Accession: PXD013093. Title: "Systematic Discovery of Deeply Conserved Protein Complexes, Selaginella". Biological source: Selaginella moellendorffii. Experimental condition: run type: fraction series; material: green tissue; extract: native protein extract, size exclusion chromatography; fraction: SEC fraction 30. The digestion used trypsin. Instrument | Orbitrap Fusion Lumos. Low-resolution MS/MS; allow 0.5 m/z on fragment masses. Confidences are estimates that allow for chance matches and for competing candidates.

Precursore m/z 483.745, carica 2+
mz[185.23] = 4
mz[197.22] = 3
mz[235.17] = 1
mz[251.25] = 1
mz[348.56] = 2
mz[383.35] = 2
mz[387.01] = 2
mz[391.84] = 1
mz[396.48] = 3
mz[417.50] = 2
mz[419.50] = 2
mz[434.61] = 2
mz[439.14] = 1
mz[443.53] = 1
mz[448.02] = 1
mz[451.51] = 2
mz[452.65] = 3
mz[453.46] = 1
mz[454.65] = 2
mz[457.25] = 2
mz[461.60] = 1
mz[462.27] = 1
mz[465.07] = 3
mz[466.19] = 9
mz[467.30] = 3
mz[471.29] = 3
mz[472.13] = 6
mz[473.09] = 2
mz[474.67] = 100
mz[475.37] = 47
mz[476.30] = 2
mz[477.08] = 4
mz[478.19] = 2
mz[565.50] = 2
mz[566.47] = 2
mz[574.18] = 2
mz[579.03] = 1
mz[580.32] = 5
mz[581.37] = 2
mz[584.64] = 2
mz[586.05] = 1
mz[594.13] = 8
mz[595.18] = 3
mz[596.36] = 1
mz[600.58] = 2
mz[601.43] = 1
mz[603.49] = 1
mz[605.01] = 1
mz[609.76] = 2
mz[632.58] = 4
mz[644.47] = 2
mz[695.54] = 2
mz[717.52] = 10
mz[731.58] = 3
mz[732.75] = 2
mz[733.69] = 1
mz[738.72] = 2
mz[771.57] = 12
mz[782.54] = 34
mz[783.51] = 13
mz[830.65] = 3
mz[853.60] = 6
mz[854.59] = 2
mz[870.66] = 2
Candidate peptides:
#1 IASDYEIR - 70%
Measured neutral mass: 965.475 Da
Assignments:
417.50 y3
695.54 y5
782.54 y6
853.60 y7
185.23 b2
474.67 p-H2O^2
783.51 y6 isotope
854.59 y7 isotope